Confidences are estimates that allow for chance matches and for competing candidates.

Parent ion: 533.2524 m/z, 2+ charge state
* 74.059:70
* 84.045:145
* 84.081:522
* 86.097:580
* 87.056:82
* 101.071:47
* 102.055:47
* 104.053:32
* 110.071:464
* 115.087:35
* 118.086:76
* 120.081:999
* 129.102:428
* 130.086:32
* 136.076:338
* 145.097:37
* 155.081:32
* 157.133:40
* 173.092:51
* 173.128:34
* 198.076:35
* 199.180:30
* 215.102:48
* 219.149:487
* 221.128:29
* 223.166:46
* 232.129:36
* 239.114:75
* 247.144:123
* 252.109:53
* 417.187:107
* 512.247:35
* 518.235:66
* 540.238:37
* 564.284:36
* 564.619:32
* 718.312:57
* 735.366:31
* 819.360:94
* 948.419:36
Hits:
1. VFTAETHNF (confident, 99%)
Modified residues: none | Molecular formula: C49H68N12O15 | Mass error: -2.3 ppm | Explained intensity: 54% | Protein match: Phosphoribosylformylglycinamidine synthase (PFAS, O15067) | Taxon: Homo sapiens | Observed mass: 1064.490 Da
Assigned peaks: 74.059 -> imm T; 84.045 -> imm E-H2O; 87.056 -> imm N; 102.055 -> imm E; 110.071 -> imm H; 120.081 -> imm F; 145.097 -> int(TA-CO); 155.081 -> int(TA-H2O); 173.092 -> int(TA); 219.149 -> a2; 239.114 -> int(TH); 247.144 -> b2; 252.109 -> int(HN); 417.187 -> y3; 518.235 -> y4; 718.312 -> y6; 819.360 -> y7; 948.419 -> y8-H2O

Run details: In terms of species, the sample is from Homo sapiens. Proteolytic digestion was not part of the sample preparation. The instrument in this experiment was Q Exactive.